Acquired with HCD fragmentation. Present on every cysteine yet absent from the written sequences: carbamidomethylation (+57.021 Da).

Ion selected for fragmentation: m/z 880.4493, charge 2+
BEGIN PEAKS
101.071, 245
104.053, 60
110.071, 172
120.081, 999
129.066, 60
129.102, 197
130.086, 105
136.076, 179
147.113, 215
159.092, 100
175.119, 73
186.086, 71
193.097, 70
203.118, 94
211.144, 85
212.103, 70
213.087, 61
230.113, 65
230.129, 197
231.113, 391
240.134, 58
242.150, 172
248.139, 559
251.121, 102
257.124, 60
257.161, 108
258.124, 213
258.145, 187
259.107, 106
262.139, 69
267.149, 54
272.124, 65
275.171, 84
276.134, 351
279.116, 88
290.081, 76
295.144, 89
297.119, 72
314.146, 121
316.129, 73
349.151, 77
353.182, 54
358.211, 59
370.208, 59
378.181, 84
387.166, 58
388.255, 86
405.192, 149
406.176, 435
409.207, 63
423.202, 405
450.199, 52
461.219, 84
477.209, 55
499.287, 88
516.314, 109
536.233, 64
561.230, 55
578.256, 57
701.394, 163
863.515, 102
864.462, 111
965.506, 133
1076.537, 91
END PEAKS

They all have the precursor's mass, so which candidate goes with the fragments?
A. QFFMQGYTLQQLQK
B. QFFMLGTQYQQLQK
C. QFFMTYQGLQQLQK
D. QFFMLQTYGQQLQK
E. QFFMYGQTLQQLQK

Which one? D, QFFMLQTYGQQLQK. Matched fragment ions of the b and y series: 6 for A, 6 for B, 6 for C, 9 for D and 6 for E.

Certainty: very likely
Matched peaks:
* 147.11 = y1
* 275.17 = y2
* 388.26 = y3
* 516.31 = y4
* 701.39 = y6
* 864.46 = y7
* 965.51 = y8
* 276.13 = b2
* 423.20 = b3
* 129.10 = y1-H2O
* 130.09 = y1-NH3
* 257.16 = y2-H2O
* 258.15 = y2-NH3
* 499.29 = y4-NH3
* 1076.54 = y9-NH3
* 258.12 = b2-H2O
* 259.11 = b2-NH3
* 405.19 = b3-H2O
* 406.18 = b3-NH3
* 536.23 = b4-H2O
* 101.07 = a1
* 248.14 = a2
* 186.09 = internal GQ
* 212.10 = internal QT-H2O
* 230.11 = internal QT
* 242.15 = internal LQ
* 251.12 = internal FM-CO
* 257.12 = internal QQ
* 267.15 = internal FF-CO
* 279.12 = internal FM
* 295.14 = internal FF
* 314.15 = internal GQQ
* 349.15 = internal YGQ
* 370.21 = internal QQL
* 450.20 = internal QTYG
* 477.21 = internal YGQQ
* 104.05 = Imm-M
* 120.08 = Imm-F
* 136.08 = Imm-Y